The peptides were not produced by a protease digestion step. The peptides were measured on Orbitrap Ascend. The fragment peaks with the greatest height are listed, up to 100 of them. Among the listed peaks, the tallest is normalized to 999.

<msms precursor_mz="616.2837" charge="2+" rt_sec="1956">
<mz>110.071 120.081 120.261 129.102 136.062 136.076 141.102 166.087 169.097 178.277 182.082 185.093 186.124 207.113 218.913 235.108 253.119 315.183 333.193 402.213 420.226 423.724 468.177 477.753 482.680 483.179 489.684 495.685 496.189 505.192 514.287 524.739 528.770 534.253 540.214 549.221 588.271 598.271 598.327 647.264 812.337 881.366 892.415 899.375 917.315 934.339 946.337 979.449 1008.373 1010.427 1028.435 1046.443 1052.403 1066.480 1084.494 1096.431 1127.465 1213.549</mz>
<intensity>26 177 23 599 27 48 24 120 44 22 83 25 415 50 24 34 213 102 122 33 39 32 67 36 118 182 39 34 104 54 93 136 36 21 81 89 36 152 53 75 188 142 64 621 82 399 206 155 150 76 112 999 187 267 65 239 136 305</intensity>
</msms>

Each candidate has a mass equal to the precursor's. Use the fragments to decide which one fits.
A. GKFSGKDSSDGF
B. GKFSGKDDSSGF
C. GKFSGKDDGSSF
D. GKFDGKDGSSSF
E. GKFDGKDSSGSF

C = GKFSGKDDGSSF.

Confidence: near certain, 99%
Ions assigned: y10 1046.443 | y9 899.375 | b2 186.124 | b11 1066.480 | y2 253.119 | y8 812.337 | Imm-F 120.081 | b10 979.449 | y9-H2O 881.366 | b11-H2O²⁺ 524.739 | b3 333.193 | y1 166.087 | y10-H2O 1028.435 | b3-H2O 315.183 | b9 892.415 | b2-NH3 169.097 | b4 420.226 | y2-H2O 235.108 | b4-H2O 402.213